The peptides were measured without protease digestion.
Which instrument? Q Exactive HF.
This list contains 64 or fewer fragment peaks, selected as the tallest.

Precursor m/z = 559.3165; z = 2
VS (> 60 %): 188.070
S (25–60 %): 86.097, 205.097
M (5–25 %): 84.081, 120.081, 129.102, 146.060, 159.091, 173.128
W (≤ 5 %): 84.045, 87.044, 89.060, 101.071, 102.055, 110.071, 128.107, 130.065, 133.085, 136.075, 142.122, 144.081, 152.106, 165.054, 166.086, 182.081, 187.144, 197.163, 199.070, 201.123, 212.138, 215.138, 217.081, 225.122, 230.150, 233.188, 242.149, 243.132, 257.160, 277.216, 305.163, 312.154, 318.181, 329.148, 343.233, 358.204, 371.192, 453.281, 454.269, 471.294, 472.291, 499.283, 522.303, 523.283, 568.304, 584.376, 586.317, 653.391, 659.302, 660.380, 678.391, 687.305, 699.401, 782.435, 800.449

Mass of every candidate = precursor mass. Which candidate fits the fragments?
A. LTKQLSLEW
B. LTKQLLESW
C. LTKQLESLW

C
Per candidate, the matched b and y ions number 5 for A, 5 for B and 7 for C.

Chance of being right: 0.99
Interpreted peaks:
y1	205.097
y2	318.181
b2	215.138
b3	343.233
b4	471.294
b5	584.376
b7	800.449
b4-H2O	453.281
b4-NH3	454.269
b7-H2O	782.435
a2	187.144
internal QLE	371.192
internal KQLE	499.283
E-H2O immonium	84.045
K-NH3 immonium	84.081
L/I immonium	86.097
Q immonium	101.071
E immonium	102.055
W immonium	159.091